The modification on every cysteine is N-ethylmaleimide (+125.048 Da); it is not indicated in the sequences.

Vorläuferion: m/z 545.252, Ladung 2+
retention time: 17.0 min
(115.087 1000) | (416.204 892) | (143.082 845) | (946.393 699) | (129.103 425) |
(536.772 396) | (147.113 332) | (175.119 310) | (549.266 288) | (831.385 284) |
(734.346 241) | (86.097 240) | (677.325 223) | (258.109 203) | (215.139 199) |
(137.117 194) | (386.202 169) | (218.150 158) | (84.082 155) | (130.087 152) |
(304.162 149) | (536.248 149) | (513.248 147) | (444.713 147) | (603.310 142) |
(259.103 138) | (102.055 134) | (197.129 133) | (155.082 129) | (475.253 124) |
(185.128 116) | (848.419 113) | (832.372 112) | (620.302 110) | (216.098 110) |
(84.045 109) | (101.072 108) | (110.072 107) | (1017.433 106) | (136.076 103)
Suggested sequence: GSGGPGGAYGSGR(+10.01)
Assignment confidence: 99%
Modifications: a heavy SILAC label on R13
Chemical formula: C37[13C]6H66N12[15N]4O17
Theoretical neutral mass: 1088.4875 Da
Bonds covered: 8 of 12
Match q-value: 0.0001
Protein match: Protein lingerer (lig, Q86S05)
Stretches of unproven order: G1-G3, G10-G12
Matched peaks:
(115.087 1000) (?) | (416.204 892) (y9²⁺) | (143.082 845) (?) | (946.393 699) (?) | (129.103 425) (?) |
(536.772 396) (?) | (147.113 332) (?) | (175.119 310) (?) | (549.266 288) (y5) | (831.385 284) (?) |
(734.346 241) (y8) | (86.097 240) (?) | (677.325 223) (y7) | (258.109 203) (?) | (215.139 199) (?) |
(137.117 194) (?) | (386.202 169) (y4) | (218.150 158) (?) | (84.082 155) (?) | (130.087 152) (?) |
(304.162 149) (?) | (536.248 149) (precursor-H2O²⁺) | (513.248 147) (?) | (444.713 147) (y10²⁺) | (603.310 142) (?) |
(259.103 138) (b4) | (102.055 134) (?) | (197.129 133) (?) | (155.082 129) (?) | (475.253 124) (?) |
(185.128 116) (y1) | (848.419 113) (?) | (832.372 112) (?) | (620.302 110) (y6) | (216.098 110) (?) |
(84.045 109) (?) | (101.072 108) (?) | (110.072 107) (?) | (1017.433 106) (?) | (136.076 103) (immonium Y)

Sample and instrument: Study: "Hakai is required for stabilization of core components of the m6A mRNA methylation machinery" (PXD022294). Sample: Drosophila melanogaster. Digest: trypsin. Instrument: Q Exactive Plus; fragmentation: HCD.